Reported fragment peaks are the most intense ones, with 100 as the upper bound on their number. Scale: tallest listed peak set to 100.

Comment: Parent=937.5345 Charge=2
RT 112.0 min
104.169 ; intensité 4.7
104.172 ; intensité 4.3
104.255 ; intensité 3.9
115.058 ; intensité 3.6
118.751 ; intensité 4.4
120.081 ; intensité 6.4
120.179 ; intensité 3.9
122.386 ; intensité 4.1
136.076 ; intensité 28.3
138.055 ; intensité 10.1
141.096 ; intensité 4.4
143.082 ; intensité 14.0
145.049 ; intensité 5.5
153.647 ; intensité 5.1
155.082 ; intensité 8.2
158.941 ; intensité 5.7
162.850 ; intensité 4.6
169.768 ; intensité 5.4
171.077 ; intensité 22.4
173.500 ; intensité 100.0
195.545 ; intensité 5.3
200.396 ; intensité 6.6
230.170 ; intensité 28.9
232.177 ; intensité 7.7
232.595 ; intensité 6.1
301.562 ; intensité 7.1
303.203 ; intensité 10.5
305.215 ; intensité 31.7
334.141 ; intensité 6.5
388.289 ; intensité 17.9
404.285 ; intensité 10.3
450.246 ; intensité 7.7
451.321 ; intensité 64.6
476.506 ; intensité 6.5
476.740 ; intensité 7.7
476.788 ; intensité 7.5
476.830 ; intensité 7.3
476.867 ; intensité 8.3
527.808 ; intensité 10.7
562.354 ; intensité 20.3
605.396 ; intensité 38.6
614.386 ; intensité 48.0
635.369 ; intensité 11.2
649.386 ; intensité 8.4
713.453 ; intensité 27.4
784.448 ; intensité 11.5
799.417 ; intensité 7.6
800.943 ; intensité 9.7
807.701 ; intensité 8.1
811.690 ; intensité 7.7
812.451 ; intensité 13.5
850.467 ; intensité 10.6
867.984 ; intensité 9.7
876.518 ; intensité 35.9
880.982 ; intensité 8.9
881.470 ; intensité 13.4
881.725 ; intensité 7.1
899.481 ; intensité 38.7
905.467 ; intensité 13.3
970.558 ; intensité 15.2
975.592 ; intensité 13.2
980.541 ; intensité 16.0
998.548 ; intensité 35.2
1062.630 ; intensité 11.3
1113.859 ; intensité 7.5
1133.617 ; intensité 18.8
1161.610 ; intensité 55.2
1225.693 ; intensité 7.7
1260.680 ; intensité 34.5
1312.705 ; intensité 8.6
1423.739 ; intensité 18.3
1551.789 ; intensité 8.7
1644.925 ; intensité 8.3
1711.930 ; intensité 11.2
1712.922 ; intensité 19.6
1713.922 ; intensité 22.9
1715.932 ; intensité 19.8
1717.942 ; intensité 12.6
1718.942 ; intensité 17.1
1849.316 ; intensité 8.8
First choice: K(tmtpro)ESYSVYVYK(tmtpro)
Estimated confidence: fairly confident, 85%
Lower-ranked matches: (tmtpro)-KESYSVYVYK(tmtpro) (doubtful, 10%)
Positional isomers that this scan does not fully resolve.
Mass error: +3.3 ppm
Share of listed intensity explained: 47%
Backbone bonds with an ion: 8 of 9
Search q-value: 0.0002
Residues whose order the peaks leave open: K1-E2
Ions assigned for the leading candidate: y1+ 451.321, b7+ 1161.610, y2+ 614.386, b5+ 899.481, y4+ 876.518, b6+ 998.548, b8+ 1260.680, tag ion 305.215, imm. Y 136.076, y3+ 713.453, b2+ 562.354, a7+ 1133.617, b9+ 1423.739, b6-H2O+ 980.541, a6+ 970.558, b4+ 812.451, b5-H2O+ 881.470, y5+ 975.592, y6+ 1062.630, y8+ 1312.705, b3+ 649.386, y7+ 1225.693, b5++ 450.246

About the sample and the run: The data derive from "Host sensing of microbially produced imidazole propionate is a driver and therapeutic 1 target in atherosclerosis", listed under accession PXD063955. The sample originates from Mus musculus. Cells lysed in 2% SDS/TCEP buffer with protease and phosphatase inhibitors, boiled, clarified; protein digested and analysed by LC-MS/MS on an Orbitrap Fusion, likely isobaric-labelled multiplexes with peptide fractions. Enzyme used for proteolysis: trypsin. The spectra come from Orbitrap Fusion, and fragmentation was by HCD.